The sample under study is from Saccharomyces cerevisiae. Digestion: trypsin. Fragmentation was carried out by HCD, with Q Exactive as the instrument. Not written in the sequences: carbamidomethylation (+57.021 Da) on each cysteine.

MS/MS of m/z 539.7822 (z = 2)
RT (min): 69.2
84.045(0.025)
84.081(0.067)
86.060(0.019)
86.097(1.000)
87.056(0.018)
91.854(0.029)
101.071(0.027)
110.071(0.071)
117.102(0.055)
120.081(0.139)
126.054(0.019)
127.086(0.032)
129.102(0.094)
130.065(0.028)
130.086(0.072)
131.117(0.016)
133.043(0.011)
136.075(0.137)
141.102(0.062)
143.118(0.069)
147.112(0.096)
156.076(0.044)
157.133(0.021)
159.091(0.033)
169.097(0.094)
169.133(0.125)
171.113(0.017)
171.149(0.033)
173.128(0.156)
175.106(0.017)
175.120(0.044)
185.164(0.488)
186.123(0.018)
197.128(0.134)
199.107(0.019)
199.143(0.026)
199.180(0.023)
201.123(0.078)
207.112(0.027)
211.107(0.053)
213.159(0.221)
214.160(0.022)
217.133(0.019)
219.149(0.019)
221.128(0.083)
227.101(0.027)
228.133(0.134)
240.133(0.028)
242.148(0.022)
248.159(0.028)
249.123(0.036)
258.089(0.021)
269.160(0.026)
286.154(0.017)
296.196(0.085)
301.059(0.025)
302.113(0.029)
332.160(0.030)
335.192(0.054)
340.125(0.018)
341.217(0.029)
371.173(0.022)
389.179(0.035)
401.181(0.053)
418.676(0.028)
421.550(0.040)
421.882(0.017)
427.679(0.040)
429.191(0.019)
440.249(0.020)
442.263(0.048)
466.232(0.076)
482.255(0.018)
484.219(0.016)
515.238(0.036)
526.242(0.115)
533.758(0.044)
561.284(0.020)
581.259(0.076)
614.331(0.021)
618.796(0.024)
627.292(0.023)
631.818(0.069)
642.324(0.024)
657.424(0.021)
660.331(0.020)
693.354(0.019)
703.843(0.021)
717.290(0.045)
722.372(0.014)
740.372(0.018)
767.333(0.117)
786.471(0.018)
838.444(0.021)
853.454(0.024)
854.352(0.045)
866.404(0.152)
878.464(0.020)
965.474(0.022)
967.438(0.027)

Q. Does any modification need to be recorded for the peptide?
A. None.

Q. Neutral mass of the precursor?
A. It comes to 1077.550 Da, via (m/z − 1.00728) × 2.

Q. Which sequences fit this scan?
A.
- IVVWDMSTK (firm)

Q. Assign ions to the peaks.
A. 84.08: imm. K-17; 86.10: imm. L/I; 129.10: y1-18; 130.09: y1-17; 147.11: y1; 159.09: imm. W; 171.15: int. VV-28; 185.16: a2; 199.14: int. VV; 213.16: b2; 214.16: b2+i; 248.16: y2; 286.15: int. VW; 302.11: int. WD; 335.19: y3; 401.18: int. VWD; 466.23: y4; 581.26: y5; 767.33: y6; 866.40: y7; 965.47: y8

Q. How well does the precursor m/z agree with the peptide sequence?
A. Theoretical m/z 539.7837; mass error -2.8 ppm.

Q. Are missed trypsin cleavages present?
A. It has none.

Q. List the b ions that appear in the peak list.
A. b2.

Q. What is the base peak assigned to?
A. Peak m/z 86.097 -> imm. L/I: the immonium ion of leucine or isoleucine.